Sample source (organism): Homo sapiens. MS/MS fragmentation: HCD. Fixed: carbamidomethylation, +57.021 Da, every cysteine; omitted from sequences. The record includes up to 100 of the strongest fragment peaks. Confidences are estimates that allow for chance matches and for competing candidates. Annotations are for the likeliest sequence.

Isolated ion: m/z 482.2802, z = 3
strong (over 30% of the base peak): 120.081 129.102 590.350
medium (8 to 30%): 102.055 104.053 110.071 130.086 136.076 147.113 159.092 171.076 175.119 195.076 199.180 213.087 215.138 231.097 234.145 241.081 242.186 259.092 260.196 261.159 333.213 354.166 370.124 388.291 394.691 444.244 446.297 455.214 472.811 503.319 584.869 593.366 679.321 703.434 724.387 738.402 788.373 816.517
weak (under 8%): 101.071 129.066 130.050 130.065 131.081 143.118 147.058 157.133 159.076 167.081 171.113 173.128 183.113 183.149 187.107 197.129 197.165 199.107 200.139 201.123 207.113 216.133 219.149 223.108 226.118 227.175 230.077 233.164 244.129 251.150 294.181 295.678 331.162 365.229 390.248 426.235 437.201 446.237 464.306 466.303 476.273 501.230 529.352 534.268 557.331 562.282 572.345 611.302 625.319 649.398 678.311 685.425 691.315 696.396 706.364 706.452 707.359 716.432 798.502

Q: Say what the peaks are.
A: 147.113 = y(1) +K, 260.196 = y(2) +L, 388.291 = y(3) +K, 503.319 = y(4) +D, 590.350 = y(5) +S, 295.678 = y(5)++, 703.434 = y(6) +L, 816.517 = y(7) +L, 472.811 = y(8)++ +K, 529.352 = y(9)++ +I, 259.092 = b(2) +EE, 129.102 = y(1)-H2O, 130.086 = y(1)-NH3, 242.186 = y(2)-H2O, 572.345 = y(5)-H2O, 685.425 = y(6)-H2O, 798.502 = y(7)-H2O, 584.869 = y(10)-H2O++, 241.081 = b(2)-H2O, 370.124 = b(3)-H2O, 611.302 = b(5)-H2O, 724.387 = b(6)-H2O, 102.055 = a(1), 231.097 = a(2), 476.273 = p-H2O+++, 331.162 = internal-SDK, 444.244 = internal-LSDK

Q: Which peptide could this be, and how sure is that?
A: EEEIKLLSDKLK, probability 99%

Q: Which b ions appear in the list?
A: b2.

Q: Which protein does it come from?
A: Tropomyosin alpha-4 chain (TPM4, P67936), residues 186 to 197.